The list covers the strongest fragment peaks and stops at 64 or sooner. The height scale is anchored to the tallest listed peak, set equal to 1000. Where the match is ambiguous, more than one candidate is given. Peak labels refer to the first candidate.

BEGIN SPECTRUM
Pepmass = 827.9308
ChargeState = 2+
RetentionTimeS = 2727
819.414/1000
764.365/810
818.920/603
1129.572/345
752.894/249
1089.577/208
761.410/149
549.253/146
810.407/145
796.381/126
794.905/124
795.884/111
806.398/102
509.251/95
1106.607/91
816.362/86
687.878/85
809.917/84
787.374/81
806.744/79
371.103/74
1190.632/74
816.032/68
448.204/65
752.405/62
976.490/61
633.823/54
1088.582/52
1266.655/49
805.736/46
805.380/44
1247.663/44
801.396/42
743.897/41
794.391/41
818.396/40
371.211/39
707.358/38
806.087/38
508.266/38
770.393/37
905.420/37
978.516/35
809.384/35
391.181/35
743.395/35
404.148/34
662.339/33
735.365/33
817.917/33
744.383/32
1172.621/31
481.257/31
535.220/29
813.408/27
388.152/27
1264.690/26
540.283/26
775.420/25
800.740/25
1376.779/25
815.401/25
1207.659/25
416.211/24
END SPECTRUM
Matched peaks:
ion	m/z
y3	391.181
y4	448.204
y5	549.253
y6	662.339
y7	775.420
y10	1129.572
y11	1266.655
y11²⁺	633.823
y12²⁺	707.358
b9	1106.607
b10	1207.659
b11	1264.690
b13²⁺	761.410
b3-H2O	371.211
b4-H2O	508.266
b4-NH3	509.251
b8-NH3	976.490
b9-H2O	1088.582
b9-NH3	1089.577
b10-NH3	1190.632
b11-NH3	1247.663
b12-H2O²⁺	687.878
b13-H2O²⁺	752.405
b13-NH3²⁺	752.894
precursor-H2O²⁺	818.920
precursor-NH3²⁺	819.414
Candidate sequences:
- QLFHPEQLITGKED (prob. 0.70)
- QIFHPEQLITGKED (prob. 0.20)

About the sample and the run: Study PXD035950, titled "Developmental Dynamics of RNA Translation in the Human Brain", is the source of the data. Sample species: Homo sapiens. Experimental condition: material: cerebral cortex; time: adult. Proteins were proteolysed with trypsin. Instrument used: LTQ Orbitrap Velos. Fragmentation used: CID.